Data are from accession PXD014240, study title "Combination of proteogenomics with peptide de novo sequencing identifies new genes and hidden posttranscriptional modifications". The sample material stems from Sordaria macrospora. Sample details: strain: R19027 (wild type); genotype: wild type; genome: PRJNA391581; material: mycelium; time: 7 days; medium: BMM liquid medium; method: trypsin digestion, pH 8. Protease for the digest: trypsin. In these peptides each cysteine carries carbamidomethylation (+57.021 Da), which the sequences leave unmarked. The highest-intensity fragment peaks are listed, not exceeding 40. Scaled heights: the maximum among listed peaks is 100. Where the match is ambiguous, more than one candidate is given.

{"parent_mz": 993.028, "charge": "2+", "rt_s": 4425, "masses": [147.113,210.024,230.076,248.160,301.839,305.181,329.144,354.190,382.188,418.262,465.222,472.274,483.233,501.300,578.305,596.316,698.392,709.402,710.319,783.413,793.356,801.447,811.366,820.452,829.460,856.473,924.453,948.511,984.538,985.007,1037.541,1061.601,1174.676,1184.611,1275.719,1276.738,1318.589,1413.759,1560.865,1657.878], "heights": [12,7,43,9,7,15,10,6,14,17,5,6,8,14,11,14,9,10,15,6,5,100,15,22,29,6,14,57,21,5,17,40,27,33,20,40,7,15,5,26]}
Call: DNVPFHTIIFPGTQLGTK - 99%
Matched intensity: 71%; Bond coverage: 11 of 17; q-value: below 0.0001; From protein: methionine--tRNA ligase (SMACR_05195, A0A8S8ZUZ7); Protein positions: 336-353; Protein's organism: Sordaria macrospora; Precursor neutral mass: 1984.041 Da; Residues the ladder does not order: D1-N2, P4-H6, P11-Q14
Marked peaks: y_1 = 147.113, b_2 = 230.076, y_2 = 248.160, y_3 = 305.181, b_3 = 329.144, int PFH = 382.188, y_4 = 418.262, int PFHT = 483.233, int PFHTI = 596.316, y_13-NH3²⁺ = 698.392, int PFHTII = 709.402, b_6 = 710.319, b_7-H2O = 793.356, y_8 = 801.447, b_7 = 811.366, y_15-NH3²⁺ = 820.452, b_8 = 924.453, y_9 = 948.511, b_9 = 1037.541, y_10 = 1061.601, y_11 = 1174.676, b_10 = 1184.611, y_12 = 1275.719